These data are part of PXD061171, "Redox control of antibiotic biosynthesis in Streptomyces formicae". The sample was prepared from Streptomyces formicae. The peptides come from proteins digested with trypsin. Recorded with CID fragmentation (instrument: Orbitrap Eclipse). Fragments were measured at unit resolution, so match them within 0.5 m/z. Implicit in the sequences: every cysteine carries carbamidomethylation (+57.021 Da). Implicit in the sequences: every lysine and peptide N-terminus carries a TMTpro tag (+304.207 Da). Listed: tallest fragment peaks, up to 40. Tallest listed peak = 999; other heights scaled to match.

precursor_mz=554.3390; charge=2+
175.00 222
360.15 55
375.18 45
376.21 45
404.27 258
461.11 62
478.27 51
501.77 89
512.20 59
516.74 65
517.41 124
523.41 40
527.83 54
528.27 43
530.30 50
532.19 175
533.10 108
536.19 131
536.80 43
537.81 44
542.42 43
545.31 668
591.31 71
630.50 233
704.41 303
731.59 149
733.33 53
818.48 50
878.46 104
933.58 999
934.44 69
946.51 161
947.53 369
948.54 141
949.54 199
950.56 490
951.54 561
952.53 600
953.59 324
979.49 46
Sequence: VLITSDR
How sure: 99%
Molecular formula: C42[13C]7H87N11[15N]2O15
Theoretical neutral mass: 1106.6620 Da
Precursor mass error: +1.3 ppm
Intensity explained: 44%
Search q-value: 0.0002
Protein match: Molybdenum transport system permease protein ModB (KY5_2511c, A0A291Q744)
Measured neutral mass: 1106.663 Da
Interpreted peaks:
175.00	y1
478.27	y4
591.31	y5
704.41	y6
404.27	b1
517.41	b2
630.50	b3
731.59	b4
818.48	b5
933.58	b6
360.15	y3-NH3
545.31	p-H2O 2+
934.44	b6 M+1